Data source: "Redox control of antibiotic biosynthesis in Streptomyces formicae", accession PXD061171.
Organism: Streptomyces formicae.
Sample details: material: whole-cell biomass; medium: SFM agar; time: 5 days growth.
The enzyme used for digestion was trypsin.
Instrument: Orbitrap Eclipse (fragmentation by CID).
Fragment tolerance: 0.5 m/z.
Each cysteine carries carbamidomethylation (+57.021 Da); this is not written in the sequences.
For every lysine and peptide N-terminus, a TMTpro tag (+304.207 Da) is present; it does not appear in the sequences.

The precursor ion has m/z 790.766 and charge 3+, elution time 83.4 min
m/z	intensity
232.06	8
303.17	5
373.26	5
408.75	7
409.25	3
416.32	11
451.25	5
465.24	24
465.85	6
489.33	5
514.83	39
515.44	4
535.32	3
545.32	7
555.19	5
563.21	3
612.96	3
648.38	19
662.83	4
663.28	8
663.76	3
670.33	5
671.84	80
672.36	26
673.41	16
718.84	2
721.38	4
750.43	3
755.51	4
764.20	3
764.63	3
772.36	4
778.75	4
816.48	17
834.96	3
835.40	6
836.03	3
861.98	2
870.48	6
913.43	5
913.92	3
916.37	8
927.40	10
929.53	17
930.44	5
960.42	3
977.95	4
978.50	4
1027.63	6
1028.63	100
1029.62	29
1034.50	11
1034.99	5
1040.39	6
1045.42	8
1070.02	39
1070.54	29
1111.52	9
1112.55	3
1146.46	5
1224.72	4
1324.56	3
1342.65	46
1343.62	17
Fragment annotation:
ion	m/z
y2	232.06
y3	303.17
y4	416.32
b6++	465.24
b2	535.32
y5	545.32
b3	648.38
y13++	671.84
y14++	721.38
b5	816.48
y17++	861.98
b15++	913.43
y9	916.37
b6	929.53
b6 isotope	930.44
b16++	977.95
b7	1028.63
b7 isotope	1029.62
b17++	1034.50
y10	1045.42
b18++	1070.02
y11	1146.46
b9	1224.72
y13	1342.65
y13 isotope	1343.62
Hits:
* TEIPALVPVTEQDGAELAGR, 99%
Molecular formula: C97[13C]7H173N25[15N]2O35; Calculated monoisotopic mass: 2369.2763 Da; Explained intensity: 64%; Bonds covered: 12 of 19; Taxon: Streptomyces formicae; Precursor neutral mass: 2369.276 Da; Order taken from the database: T1-E2, P4-A5, P8-V9, Q12-A15, G19-R20